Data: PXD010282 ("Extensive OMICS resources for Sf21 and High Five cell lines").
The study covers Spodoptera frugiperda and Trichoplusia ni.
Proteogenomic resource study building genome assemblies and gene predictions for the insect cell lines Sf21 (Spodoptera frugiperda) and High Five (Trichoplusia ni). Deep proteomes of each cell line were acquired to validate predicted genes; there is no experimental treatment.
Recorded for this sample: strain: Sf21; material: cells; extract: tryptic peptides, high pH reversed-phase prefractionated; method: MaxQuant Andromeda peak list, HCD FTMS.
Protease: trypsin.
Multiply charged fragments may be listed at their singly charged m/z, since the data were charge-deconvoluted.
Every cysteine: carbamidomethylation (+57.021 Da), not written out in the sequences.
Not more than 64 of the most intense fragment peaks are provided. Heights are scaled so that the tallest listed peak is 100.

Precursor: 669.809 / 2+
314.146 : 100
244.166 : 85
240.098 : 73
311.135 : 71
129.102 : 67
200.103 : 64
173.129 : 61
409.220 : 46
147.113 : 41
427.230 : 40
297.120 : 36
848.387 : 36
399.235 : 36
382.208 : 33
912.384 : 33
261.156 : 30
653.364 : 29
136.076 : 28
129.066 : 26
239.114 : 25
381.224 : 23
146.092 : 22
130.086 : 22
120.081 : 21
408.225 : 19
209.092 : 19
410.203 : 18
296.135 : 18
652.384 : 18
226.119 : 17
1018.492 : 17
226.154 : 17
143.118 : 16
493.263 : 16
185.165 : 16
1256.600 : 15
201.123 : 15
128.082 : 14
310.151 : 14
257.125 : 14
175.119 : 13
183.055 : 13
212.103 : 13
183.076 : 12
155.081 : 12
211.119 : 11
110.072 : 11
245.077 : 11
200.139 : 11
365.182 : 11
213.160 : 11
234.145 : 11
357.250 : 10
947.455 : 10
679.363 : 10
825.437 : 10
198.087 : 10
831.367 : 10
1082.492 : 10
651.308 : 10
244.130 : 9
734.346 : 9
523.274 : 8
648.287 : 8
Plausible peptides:
  QQAVNM[Oxidation]NEFNK: secure, 99%
PTMs: oxidation on M6
Cleavages seen: 6 of 10
Taxon: Spodoptera frugiperda
Precursor neutral mass: 1337.603 Da
Peak identities: y1 147.113, y2 261.156, y3 408.225, y5 651.308, y7 912.384, y9 1082.492, b2 257.125, b4 427.230, y1-H2O 129.102, y1-NH3 130.086, y2-NH3 244.130, y6-CH4SO 734.346, y7-CH4SO 848.387, y8-CH4SO 947.455, y9-CH4SO 1018.492, b2-H2O 239.114, b2-NH3 240.098, b3-H2O 310.151, b3-NH3 311.135, b4-H2O 409.220, b4-NH3 410.203, a4 399.235, immonium F 120.081